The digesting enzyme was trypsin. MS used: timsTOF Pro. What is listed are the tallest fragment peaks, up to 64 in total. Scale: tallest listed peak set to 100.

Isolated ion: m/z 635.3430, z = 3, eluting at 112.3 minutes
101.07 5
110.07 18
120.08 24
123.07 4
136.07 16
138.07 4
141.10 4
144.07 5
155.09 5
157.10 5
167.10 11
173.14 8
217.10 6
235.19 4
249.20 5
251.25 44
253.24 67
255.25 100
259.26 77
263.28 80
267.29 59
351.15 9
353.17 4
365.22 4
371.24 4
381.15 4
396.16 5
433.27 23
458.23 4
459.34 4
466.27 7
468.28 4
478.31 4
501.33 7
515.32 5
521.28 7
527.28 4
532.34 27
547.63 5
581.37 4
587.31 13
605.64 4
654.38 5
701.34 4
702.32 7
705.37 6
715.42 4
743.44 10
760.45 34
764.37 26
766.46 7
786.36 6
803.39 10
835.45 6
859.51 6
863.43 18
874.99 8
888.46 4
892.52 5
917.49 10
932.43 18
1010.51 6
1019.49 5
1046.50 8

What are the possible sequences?
[TMTpro]-QVIDVLETDQHFR - confident, 99%

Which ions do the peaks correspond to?
101.07 is immonium Q, 110.07 is immonium H, 120.08 is immonium F, 381.15 is int DQH, 433.27 is b1, 515.32 is b2-NH3, 532.34 is b2, 587.31 is y4, 702.32 is y5, 743.44 is b4-NH3, 760.45 is b4, 786.36 is y6-NH3, 803.39 is y6, 859.51 is b5, 932.43 is y7

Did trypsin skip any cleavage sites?
Zero.